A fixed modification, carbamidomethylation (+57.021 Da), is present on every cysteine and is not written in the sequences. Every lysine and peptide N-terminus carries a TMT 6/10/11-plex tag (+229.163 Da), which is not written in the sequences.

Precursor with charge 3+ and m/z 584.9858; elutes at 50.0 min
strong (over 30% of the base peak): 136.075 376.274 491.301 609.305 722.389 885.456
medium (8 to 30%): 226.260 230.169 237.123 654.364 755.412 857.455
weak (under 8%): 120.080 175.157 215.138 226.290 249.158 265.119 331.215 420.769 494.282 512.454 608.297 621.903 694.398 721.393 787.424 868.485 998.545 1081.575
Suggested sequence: TYDLYITYDK
ID confidence: 99%
Mods: only the fixed ones
Elemental formula: C77[13C]8H127N13[15N]2O24
Mass error: -1.8 ppm
Matched intensity: 93%
Cleavages seen: 9 of 9
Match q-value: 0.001
Order taken from the database: none
Matched peaks: 136.075 [immonium Y] | 215.138 [internal-IT] | 230.169 [whole tag] | 237.123 [internal-TY-CO] | 265.119 [internal-TY] | 331.215 [b1] | 376.274 [y1] | 491.301 [y2] | 494.282 [b2] | 609.305 [b3] | 654.364 [y3] | 694.398 [a4] | 722.389 [b4] | 755.412 [y4] | 857.455 [a5] | 868.485 [y5] | 885.456 [b5] | 998.545 [b6] | 1081.575 [b7-H2O]

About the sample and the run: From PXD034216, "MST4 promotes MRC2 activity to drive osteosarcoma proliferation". Derived from Homo sapiens. Protein digestion was performed with trypsin. Setup: Orbitrap Fusion, HCD.